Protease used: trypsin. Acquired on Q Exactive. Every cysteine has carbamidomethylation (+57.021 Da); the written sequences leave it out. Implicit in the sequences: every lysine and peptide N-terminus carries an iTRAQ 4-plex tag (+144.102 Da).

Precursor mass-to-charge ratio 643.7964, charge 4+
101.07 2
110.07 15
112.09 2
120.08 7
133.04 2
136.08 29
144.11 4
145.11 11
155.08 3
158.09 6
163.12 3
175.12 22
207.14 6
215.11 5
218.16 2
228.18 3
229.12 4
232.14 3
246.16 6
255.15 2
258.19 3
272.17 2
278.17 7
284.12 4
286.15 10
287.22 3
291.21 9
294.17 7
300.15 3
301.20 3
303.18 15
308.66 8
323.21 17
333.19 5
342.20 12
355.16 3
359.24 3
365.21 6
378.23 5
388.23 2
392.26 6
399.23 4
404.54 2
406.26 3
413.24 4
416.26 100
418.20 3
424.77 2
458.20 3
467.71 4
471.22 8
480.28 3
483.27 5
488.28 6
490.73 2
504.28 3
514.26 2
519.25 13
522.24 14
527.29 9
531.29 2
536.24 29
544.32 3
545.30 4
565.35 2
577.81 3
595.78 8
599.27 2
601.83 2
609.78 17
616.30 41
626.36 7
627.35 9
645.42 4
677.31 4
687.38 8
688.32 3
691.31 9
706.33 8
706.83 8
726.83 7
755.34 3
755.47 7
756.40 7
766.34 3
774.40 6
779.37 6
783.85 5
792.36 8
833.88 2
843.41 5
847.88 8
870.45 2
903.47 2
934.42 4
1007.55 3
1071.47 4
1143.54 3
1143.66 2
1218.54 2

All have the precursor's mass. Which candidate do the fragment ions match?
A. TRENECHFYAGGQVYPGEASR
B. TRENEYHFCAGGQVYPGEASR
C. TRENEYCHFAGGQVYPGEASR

Answer: A (TRENECHFYAGGQVYPGEASR). The counts of b and y ions that match are 18 for A, 12 for B and 12 for C.

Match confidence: near certain
Assigned peaks:
| m/z | ion |
|---|---|
| 175.12 | y1 |
| 333.19 | y3 |
| 519.25 | y5 |
| 616.30 | y6 |
| 308.66 | y6(2+) |
| 779.37 | y7 |
| 246.16 | b1 |
| 934.42 | b6 |
| 467.71 | b6(2+) |
| 1071.47 | b7 |
| 536.24 | b7(2+) |
| 1218.54 | b8 |
| 609.78 | b8(2+) |
| 691.31 | b9(2+) |
| 726.83 | b10(2+) |
| 755.34 | b11(2+) |
| 783.85 | b12(2+) |
| 847.88 | b13(2+) |
| 158.09 | y1-NH3 |
| 599.27 | y6-NH3 |
| 218.16 | a1 |
| 284.12 | int(PGE) |
| 355.16 | int(PGEA) |
| 101.07 | Q immonium |
| 110.07 | H immonium |
| 112.09 | R-NH3 immonium |
| 120.08 | F immonium |
| 133.04 | C(cam) immonium |
| 136.08 | Y immonium |
| 145.11 | tag ion |